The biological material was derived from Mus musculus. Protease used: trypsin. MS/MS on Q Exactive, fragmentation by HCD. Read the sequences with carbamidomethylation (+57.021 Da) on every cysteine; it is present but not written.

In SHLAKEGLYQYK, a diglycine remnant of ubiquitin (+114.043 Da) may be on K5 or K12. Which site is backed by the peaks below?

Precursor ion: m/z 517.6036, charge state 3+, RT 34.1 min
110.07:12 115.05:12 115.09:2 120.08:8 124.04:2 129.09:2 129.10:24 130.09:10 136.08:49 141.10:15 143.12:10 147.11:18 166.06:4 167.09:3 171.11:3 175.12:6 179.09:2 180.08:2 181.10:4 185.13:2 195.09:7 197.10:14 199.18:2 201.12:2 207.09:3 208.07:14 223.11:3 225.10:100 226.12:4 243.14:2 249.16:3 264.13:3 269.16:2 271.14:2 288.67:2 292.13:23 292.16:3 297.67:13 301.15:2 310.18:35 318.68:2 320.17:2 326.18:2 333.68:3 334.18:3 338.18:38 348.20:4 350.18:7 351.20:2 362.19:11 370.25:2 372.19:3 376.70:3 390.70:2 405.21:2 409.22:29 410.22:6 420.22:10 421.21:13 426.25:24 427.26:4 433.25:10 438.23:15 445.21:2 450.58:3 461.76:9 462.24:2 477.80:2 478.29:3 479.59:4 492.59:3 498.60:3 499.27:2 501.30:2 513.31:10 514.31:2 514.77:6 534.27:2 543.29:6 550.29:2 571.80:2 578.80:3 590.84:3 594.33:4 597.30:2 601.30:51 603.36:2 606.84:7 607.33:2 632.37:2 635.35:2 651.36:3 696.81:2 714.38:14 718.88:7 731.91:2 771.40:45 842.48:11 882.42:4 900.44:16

The position is K5, as in SHLAK(gg)EGLYQYK. Supporting ion data: y2 at 310.18, y4 at 601.30 and y6 at 771.40. Fit: K5, not K12.

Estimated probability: 0.99
Assignments: 225.10 b2; 601.30 y4; 136.08 Y immonium; 771.40 y6; 338.18 b3; 310.18 y2; 409.22 b4; 129.10 y1-H2O; 292.13 int. YQ; 147.11 y1; 900.44 y7; 438.23 y3; 714.38 y5; 197.10 a2; 421.21 y3-NH3; 110.07 H immonium; 130.09 y1-NH3; 143.12 int. GL-CO; 420.22 y3-H2O; 410.22 b7-H2O++; 207.09 b2-H2O; 334.18 int. GLY; 264.13 int. YQ-CO; 651.36 b5; 171.11 int. GL; 372.19 int. K(gg)E; 462.24 int. GLYQ; 390.70 b6++; 326.18 b5++; 405.21 y9+++; 571.80 y8++; 320.17 b3-H2O; 301.15 y4++; 185.13 int. LA